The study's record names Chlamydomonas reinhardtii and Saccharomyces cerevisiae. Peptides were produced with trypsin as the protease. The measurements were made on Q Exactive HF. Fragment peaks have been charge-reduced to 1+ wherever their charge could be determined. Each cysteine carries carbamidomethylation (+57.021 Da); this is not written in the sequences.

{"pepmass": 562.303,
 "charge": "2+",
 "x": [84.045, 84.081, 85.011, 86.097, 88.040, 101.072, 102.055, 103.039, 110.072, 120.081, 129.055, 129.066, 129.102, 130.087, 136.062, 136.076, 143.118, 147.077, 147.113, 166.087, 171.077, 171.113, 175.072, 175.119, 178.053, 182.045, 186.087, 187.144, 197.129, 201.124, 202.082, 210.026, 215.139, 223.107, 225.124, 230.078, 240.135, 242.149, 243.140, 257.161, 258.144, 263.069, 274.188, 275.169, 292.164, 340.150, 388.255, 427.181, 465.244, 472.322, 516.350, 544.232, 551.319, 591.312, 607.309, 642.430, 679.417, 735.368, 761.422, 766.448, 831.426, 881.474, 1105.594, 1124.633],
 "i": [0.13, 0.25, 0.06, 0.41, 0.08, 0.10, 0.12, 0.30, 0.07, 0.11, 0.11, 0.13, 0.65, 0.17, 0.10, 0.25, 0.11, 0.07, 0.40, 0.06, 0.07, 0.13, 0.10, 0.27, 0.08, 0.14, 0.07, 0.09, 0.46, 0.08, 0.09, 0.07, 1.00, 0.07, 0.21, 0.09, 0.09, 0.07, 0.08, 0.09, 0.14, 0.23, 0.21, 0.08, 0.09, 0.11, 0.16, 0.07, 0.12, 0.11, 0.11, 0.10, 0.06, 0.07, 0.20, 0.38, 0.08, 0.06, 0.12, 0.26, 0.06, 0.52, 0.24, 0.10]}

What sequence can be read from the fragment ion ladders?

Precursor at m/z 562.303 and 2+, hence neutral mass 1122.591 Da.

The y series goes from the C-terminus, and its starting value is water plus a proton (19.018):
y1 147.113: +128.095 = K
y2 275.169: +128.056 = Q
y3 388.255: +113.086 = L/I
y4 516.350: +128.095 = K
y5 679.417: +163.067 = Y
y6 766.448: +87.031 = S
y7 881.474: +115.026 = D
Delta mass, final y ion to intact peptide (MH+): 242.12 = perhaps E + L/I, or K + N (order unknown)

From these steps alone: [242.12 Da]DSYKLQK. Read L as L or I.

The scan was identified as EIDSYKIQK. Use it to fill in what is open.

EI accounts for the 242.12 gap (calc. 242.127).
The whole peptide comes to 1122.592 Da, against 1122.591 measured.

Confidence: 99%
Ion assignments: imm E-H2O = 84.045, imm K-NH3 = 84.081, imm L/I = 86.097, imm D = 88.040, imm Q = 101.072, a1 = 102.055, y1-H2O = 129.102, y1-NH3 = 130.087, imm Y = 136.076, y1 = 147.113, a2 = 215.139, b2-H2O = 225.124, y2-H2O = 257.161, y2-NH3 = 258.144, y2 = 275.169, b3-H2O = 340.150, y3 = 388.255, b4-H2O = 427.181, y4 = 516.350, y5 = 679.417, y6 = 766.448, b7-H2O = 831.426, y7 = 881.474